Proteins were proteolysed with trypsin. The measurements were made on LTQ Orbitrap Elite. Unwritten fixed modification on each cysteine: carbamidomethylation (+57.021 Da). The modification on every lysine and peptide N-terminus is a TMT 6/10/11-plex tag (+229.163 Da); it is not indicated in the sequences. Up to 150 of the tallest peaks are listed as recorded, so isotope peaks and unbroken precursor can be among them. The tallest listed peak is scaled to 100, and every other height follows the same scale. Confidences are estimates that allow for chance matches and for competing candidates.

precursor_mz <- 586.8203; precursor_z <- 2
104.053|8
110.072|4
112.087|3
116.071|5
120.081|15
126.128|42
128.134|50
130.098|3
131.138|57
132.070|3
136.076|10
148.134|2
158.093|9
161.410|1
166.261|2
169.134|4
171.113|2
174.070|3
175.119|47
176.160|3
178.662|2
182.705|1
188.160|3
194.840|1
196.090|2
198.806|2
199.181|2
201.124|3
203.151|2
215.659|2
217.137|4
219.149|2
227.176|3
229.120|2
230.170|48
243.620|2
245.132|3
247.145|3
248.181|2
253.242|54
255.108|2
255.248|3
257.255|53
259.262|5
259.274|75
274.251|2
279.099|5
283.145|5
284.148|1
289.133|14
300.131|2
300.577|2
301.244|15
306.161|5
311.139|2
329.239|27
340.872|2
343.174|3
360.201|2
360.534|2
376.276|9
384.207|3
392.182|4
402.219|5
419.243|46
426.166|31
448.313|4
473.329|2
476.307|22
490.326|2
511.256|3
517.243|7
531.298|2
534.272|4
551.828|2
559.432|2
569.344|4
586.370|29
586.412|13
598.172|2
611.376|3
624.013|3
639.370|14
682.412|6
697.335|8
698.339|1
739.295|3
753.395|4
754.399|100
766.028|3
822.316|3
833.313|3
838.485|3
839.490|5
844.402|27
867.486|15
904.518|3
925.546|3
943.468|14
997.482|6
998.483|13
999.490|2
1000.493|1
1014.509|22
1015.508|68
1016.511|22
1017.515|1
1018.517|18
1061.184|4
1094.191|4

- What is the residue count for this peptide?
  Residue count: 7.

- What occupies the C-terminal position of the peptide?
  Arginine, written R.

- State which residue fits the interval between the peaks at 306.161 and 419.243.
  Spacing 113.082 -> leucine or isoleucine (L/I), residue mass 113.084.

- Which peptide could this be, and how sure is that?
  VFYDLMR
Confidence in the match: firm

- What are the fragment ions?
  104.053 immonium M | 112.087 immonium R-NH3 | 120.081 immonium F | 126.128 reporter ion | 128.134 reporter ion | 131.138 reporter ion | 136.076 immonium Y | 158.093 y1-NH3 | 175.119 y1 | 201.124 internal DL-CO | 217.137 internal LM-CO | 229.120 internal DL | 230.170 whole tag | 245.132 internal LM | 279.099 internal YD | 283.145 internal FY-CO | 284.148 internal FY-CO+i | 289.133 y2-NH3 | 301.244 a1 | 306.161 y2 | 311.139 internal FY | 329.239 b1 | 392.182 internal YDL | 402.219 y3-NH3 | 419.243 y3 | 426.166 internal FYD | 448.313 a2 | 476.307 b2 | 517.243 y4-NH3 | 534.272 y4 | 611.376 a3 | 639.370 b3 | 697.335 y5 | 698.339 y5+i | 754.399 b4 | 839.490 a5 | 844.402 y6 | 867.486 b5

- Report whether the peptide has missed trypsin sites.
  There are none.

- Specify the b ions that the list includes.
  b1, b2, b3, b4 and b5.

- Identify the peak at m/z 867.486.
  Ion: b5. m/z: 867.486. Corresponds to the first 5 residues (VFYDL), charge 1+.